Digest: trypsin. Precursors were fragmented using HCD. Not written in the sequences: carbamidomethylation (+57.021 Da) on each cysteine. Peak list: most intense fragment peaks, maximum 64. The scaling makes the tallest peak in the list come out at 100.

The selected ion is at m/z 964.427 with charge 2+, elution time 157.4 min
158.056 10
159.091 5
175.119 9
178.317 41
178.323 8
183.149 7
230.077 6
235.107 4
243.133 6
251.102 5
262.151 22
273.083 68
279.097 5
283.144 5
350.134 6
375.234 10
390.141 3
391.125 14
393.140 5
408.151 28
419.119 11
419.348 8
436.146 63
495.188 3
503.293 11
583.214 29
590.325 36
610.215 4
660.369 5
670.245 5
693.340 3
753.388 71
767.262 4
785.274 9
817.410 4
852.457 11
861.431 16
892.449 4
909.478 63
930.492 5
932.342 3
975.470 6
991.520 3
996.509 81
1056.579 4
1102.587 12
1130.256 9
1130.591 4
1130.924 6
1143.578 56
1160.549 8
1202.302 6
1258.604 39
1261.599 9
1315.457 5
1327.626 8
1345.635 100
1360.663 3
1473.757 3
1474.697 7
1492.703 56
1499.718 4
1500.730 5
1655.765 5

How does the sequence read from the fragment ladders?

The precursor sits at m/z 964.427 with charge 2+, so the neutral mass is 1926.839 Da.

Take water plus a proton (19.018) as the start and read the y series from the C-terminus:
y1 175.119: +156.101 = R
y2 262.151: +87.032 = S
y3 375.234: +113.083 = L/I
y4 503.293: +128.059 = Q
y5 590.325: +87.032 = S
y6 753.388: +163.063 = Y
y7 852.457: +99.069 = V
y8 909.478: +57.021 = G
y9 996.509: +87.031 = S
y10 1143.578: +147.069 = F
y11 1258.604: +115.026 = D
y12 1345.635: +87.031 = S
y13 1492.703: +147.068 = F
y14 1655.765: +163.062 = Y
Final y -> MH+: 272.08 = an unread stretch

Here is the b series, read from the N-terminus and starting from a proton (1.007):
b1 158.056: +157.049 = N with the terminal +43.01
b2 273.083: +115.027 = D
b3 436.146: +163.063 = Y
b4 583.214: +147.068 = F
b5 670.245: +87.031 = S
b6 785.274: +115.029 = D
b7 932.342: +147.068 = F

[+43.0058]-NDYFSDFSGVYSQISR is the matched peptide, and its calculated mass is 1926.838 Da. The masses do not tell L from I, so that choice is not read from the ladders.

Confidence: fairly confident, 90%
Assignments: y(1) at 175.119, y(2) at 262.151, y(3) at 375.234, y(4) at 503.293, y(5) at 590.325, y(6) at 753.388, y(7) at 852.457, y(8) at 909.478, y(9) at 996.509, y(10) at 1143.578, y(11) at 1258.604, y(12) at 1345.635, y(13) at 1492.703, y(14) at 1655.765, b(1) at 158.056, b(2) at 273.083, b(3) at 436.146, b(4) at 583.214, b(5) at 670.245, b(6) at 785.274, b(7) at 932.342, y(8)-NH3 at 892.449, y(12)-H2O at 1327.626, y(13)-H2O at 1474.697, b(3)-NH3 at 419.119, b(6)-H2O at 767.262, a(3) at 408.151, FS internal at 235.107, YS internal at 251.102, DY internal at 279.097, FSD internal at 350.134